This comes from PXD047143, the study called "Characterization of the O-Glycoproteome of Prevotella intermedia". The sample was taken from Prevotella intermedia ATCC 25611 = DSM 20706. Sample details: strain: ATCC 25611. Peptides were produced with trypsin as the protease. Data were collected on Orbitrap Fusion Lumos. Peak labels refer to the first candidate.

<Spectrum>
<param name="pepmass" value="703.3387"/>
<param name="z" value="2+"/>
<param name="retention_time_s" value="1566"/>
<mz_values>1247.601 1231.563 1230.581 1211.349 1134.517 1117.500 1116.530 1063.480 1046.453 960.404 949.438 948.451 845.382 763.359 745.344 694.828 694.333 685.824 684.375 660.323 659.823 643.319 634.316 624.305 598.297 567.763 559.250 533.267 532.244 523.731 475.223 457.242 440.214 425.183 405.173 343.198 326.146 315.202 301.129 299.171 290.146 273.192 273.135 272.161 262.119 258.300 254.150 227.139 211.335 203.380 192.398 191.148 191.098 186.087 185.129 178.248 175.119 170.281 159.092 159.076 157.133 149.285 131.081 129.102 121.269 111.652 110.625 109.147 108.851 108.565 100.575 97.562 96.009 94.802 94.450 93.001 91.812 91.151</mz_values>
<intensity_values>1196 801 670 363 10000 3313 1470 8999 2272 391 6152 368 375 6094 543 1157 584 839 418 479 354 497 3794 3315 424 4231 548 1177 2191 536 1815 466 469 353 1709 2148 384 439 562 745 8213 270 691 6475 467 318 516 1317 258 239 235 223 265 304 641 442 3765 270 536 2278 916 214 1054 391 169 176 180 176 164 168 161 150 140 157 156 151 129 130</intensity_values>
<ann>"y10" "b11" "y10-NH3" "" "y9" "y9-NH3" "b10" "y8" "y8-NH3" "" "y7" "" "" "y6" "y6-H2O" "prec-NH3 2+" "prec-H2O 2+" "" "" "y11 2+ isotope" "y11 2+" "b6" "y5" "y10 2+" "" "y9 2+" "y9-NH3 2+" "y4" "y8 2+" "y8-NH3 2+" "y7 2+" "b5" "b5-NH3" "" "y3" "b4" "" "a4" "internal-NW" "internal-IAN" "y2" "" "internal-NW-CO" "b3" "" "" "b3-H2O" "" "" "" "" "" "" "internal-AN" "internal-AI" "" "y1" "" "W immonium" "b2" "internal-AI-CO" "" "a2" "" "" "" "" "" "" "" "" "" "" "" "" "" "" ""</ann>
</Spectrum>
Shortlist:
1) SAIANWETKN(+0.98)DR [almost certain]
Molecular formula: C59H92N18O22; Calculated monoisotopic mass: 1404.6634 Da; Explained intensity: 90%; Backbone bonds with an ion: 11 of 11; Protein: Large ribosomal subunit protein uL22 (rplV, A0A0H5B632); Observed mass: 1404.663 Da